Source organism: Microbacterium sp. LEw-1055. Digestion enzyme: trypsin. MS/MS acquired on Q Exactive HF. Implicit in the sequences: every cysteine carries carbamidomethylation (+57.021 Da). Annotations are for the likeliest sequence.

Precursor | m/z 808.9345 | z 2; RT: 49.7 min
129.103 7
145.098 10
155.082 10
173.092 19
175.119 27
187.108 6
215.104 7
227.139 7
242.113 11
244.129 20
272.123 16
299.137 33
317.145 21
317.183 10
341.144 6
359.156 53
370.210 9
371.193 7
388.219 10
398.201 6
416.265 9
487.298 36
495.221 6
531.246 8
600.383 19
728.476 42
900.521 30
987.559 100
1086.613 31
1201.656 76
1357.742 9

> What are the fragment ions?
175.119	y(1) +R
416.265	y(3) +LQ
487.298	y(4) +A
600.383	y(5) +I
728.476	y(6) +K
900.521	y(8) +GD
987.559	y(9) +S
1201.656	y(11) +DV
1357.742	y(13) +GV
173.092	b(2) +AT
317.145	b(4) +SG
531.246	b(6) +VD
155.082	b(2)-H2O
242.113	b(3)-H2O
299.137	b(4)-H2O
398.201	b(5)-H2O
145.098	a(2)
187.108	internal VS
215.104	internal VD
244.129	internal DK
272.123	internal GVD
359.156	internal SGVD
371.193	internal GVDV

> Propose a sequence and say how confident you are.
ATSGVDVSGDKIALQR 99%

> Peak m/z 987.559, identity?
For m/z 987.559, the assignment is y(9): the last 9 residues (SGDKIALQR), charge 1+.